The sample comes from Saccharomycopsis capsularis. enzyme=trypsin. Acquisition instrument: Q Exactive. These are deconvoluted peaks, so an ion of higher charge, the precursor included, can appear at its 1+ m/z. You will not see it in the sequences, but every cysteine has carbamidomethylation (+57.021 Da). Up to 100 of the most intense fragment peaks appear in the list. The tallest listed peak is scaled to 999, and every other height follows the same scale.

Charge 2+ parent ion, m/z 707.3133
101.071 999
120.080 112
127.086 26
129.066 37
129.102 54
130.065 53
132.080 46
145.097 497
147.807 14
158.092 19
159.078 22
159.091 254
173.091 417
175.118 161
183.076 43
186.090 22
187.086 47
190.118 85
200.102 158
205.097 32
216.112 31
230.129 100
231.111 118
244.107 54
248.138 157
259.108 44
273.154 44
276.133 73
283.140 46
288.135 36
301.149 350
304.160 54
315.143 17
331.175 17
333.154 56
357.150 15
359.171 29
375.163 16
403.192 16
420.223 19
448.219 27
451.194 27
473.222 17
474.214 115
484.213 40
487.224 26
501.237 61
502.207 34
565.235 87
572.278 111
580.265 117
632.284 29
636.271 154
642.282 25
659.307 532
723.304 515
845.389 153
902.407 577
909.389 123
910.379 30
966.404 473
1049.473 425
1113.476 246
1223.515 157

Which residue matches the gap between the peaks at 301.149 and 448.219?
The two peaks differ by 147.070; this matches phenylalanine (F), residue mass 147.068.

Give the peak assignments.
* 101.071 = immonium Q
* 120.080 = immonium F
* 145.097 = a(2)
* 158.092 = y(1)-NH3
* 159.091 = immonium W
* 173.091 = b(2)
* 175.118 = y(1)
* 200.102 = internal AQ
* 205.097 = internal FG
* 216.112 = internal GW-CO
* 244.107 = internal GW
* 248.138 = internal QF-CO
* 273.154 = a(3)
* 276.133 = internal QF
* 283.140 = b(3)-H2O
* 301.149 = b(3)
* 304.160 = y(2)
* 333.154 = internal QFG
* 420.223 = a(4)
* 448.219 = b(4)
* 451.194 = y(3)
* 487.224 = b(5)-H2O
* 501.237 = y(4)-CH4SO
* 565.235 = y(4)
* 572.278 = y(5)-CH4SO
* 636.271 = y(5)
* 659.307 = y(6)-CH4SO
* 723.304 = y(6)
* 845.389 = y(7)-CH4SO
* 902.407 = y(8)-CH4SO
* 909.389 = y(7)
* 966.404 = y(8)
* 1049.473 = y(9)-CH4SO
* 1113.476 = y(9)
* 1223.515 = y(10)-H2O

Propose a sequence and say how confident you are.
1. TAQFGWSANM[+15.9949]ER, firm, 99%

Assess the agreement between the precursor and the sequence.
Compared with the calculated m/z (707.3144), the error amounts to -1.6 ppm.